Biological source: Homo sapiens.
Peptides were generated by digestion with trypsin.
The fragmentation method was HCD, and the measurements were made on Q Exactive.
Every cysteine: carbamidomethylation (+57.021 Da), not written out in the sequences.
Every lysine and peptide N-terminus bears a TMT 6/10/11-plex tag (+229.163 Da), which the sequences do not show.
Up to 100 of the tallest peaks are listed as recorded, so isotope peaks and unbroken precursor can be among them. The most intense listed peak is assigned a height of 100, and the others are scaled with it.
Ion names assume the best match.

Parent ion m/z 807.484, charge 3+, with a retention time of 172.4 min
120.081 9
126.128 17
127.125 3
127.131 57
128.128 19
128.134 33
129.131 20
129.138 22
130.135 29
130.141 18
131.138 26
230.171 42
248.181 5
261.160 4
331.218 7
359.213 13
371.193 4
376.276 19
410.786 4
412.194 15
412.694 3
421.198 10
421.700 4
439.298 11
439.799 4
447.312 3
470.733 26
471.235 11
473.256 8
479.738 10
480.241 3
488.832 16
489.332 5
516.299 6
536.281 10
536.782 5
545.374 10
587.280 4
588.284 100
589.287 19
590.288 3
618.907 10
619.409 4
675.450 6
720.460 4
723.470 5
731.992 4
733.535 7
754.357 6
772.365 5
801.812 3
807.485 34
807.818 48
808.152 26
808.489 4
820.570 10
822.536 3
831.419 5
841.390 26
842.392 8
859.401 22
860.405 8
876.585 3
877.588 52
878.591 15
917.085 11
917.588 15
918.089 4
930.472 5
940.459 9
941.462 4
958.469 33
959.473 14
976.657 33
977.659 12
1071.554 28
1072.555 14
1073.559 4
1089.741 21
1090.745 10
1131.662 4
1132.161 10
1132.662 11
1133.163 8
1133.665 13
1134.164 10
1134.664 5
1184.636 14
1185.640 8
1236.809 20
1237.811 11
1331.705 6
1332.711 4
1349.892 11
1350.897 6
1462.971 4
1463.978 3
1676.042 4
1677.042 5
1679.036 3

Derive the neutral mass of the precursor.
Subtract 1.00728 from the m/z and multiply the result by 3: 2419.430 Da.

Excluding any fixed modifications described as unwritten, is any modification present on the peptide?
No, nothing to report.

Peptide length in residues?
It has 16 residues.

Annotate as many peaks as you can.
376.276,y1 +K
733.535,y2 +K
820.570,y3 +S
410.786,y3(2+)
877.588,y4 +G
439.298,y4(2+)
976.657,y5 +V
488.832,y5(2+)
1089.741,y6 +L
545.374,y6(2+)
1236.809,y7 +F
618.907,y7(2+)
1349.892,y8 +L
675.450,y8(2+)
1462.971,y9 +L
731.992,y9(2+)
917.085,y13(2+)
359.213,b1 +E
473.256,b2 +N
588.284,b3 +D
772.365,b5 +PS
859.401,b6 +S
958.469,b7 +V
1071.554,b8 +L
1184.636,b9 +L
1331.705,b10 +F
754.357,b5-18
841.390,b6-18
940.459,b7-18
331.218,a1
930.472,a7
801.812,p-17(3+)
807.485,p(3+)
261.160,internal LF
371.193,internal PSSV
120.081,Imm-F
230.171,whole tag
126.128,reporter
127.125,reporter
127.131,reporter
128.128,reporter
128.134,reporter
129.131,reporter
129.138,reporter
130.135,reporter
130.141,reporter
131.138,reporter
439.799,y4(2+) M+1
489.332,y5(2+) M+1
589.287,b3 M+1
590.288,b3 M+2
619.409,y7(2+) M+1
807.818,p(3+) M+1
808.152,p(3+) M+2
808.489,p(3+) M+3
842.392,b6-18 M+1
860.405,b6 M+1
878.591,y4 M+1
917.588,y13(2+) M+1
918.089,y13(2+) M+2
941.462,b7-18 M+1
959.473,b7 M+1
977.659,y5 M+1
1072.555,b8 M+1
1073.559,b8 M+2
1090.745,y6 M+1
1185.640,b9 M+1
1237.811,y7 M+1
1332.711,b10 M+1
1350.897,y8 M+1
1463.978,y9 M+1

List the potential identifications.
ENDPSSVLLFLVGSKK
Chance of being right: 0.99

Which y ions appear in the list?
y1, y2, y3, y4, y5, y6, y7, y8, y9 and y13.

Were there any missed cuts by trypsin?
1, after K15.

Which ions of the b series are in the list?
b1, b2, b3, b5, b6, b7, b8, b9 and b10.